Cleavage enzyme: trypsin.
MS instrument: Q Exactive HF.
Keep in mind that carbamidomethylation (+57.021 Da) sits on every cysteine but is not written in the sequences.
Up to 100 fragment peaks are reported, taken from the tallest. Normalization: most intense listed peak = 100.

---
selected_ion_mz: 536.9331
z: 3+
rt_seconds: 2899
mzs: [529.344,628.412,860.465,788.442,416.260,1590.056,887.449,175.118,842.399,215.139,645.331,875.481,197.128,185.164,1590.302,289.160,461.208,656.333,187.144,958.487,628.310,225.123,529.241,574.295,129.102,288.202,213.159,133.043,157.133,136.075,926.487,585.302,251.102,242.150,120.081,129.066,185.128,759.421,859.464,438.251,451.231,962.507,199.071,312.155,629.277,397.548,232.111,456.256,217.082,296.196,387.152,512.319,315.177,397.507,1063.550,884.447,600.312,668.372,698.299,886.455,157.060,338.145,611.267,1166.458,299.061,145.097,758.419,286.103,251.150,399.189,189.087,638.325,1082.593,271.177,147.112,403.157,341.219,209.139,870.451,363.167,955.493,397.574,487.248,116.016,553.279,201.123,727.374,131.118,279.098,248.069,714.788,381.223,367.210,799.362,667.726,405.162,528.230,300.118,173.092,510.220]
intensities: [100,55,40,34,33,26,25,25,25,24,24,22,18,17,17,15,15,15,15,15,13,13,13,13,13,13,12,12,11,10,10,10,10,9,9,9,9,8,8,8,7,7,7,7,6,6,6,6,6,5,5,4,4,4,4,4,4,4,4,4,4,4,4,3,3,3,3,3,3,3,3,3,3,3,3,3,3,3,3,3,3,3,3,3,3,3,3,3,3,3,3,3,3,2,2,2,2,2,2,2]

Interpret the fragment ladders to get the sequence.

The precursor has m/z 536.9331 and charge 3+, which gives a neutral mass of 1607.777 Da.

Take water plus a proton (19.018) as the start and read the y series from the C-terminus:
y1 175.118: +156.100 = R
y2 288.202: +113.084 = L/I
y3 416.260: +128.058 = Q
y4 529.344: +113.084 = L/I
y5 628.412: +99.068 = V
y6 788.442: +160.030 = C(+57.02)
y7 875.481: +87.039 = S
y8 962.507: +87.026 = S
y9 1063.550: +101.043 = T
MH+ - last y ion: 545.23 = an unresolved gap

That gives {545.23}TSSCVLQLR; these steps do not settle the rest. L is written for L/I.

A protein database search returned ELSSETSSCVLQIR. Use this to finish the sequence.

545.23 Da is ELSSE, whose residues add up to 545.233.
The whole peptide comes to 1607.782 Da, against 1607.777 measured.

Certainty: 99%
Explained peaks:
133.04: Imm-C(cam)
175.12: y1
215.14: a2
225.12: b2-H2O
271.18: y2-NH3
288.20: y2
312.16: b3-H2O
341.22: int VLQ
399.19: b4-H2O
405.16: int SSET
416.26: y3
512.32: y4-NH3
528.23: b5-H2O
529.34: y4
628.41: y5
629.28: b6-H2O
788.44: y6
875.48: y7
962.51: y8
1063.55: y9
Likely co-fragmented peptide: DYIHVVDLAEAHTK (3+), giving y1 147.11, b2 279.10, y4 456.26, b4 529.24, y5 585.30, b5 628.31, y6 656.33, b6 727.37, b7 842.40, y8 884.45